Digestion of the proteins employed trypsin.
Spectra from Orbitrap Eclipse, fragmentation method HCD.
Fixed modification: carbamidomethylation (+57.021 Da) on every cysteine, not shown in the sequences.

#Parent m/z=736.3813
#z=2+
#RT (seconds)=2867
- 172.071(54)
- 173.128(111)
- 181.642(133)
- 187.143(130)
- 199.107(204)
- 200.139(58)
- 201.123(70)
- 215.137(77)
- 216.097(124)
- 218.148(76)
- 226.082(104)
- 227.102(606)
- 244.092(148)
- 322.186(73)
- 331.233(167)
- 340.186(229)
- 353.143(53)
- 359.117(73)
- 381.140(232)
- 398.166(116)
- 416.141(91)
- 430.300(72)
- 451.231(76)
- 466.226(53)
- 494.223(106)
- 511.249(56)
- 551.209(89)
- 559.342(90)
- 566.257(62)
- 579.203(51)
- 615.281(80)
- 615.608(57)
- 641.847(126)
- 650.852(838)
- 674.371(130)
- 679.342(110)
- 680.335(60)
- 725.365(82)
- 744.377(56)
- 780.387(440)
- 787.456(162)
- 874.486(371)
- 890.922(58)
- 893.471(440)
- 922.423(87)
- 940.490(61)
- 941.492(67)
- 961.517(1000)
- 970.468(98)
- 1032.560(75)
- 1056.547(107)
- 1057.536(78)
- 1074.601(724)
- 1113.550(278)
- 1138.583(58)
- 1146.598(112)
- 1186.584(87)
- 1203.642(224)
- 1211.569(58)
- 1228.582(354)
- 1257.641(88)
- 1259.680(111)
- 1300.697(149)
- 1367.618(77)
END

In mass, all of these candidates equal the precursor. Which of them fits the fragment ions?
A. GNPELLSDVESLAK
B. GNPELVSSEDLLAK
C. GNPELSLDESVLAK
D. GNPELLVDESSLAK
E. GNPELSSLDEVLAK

GNPELSSLDEVLAK, option E. For the b and y ions, the match counts are 10 for A, 11 for B, 12 for C, 10 for D and 15 for E.

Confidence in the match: 99%
Assignments: 218.148 (y2), 331.233 (y3), 430.300 (y4), 559.342 (y5), 674.371 (y6), 787.456 (y7), 874.486 (y8), 961.517 (y9), 1074.601 (y10), 1203.642 (y11), 1300.697 (y12), 650.852 (y12(2+)), 172.071 (b2), 398.166 (b4), 511.249 (b5), 200.139 (y2-H2O), 201.123 (y2-NH3), 641.847 (y12-H2O(2+)), 381.140 (b4-NH3), 494.223 (b5-NH3), 780.387 (b8-H2O), 199.107 (int(PE-CO)), 227.102 (int(PE)), 340.186 (int(PEL))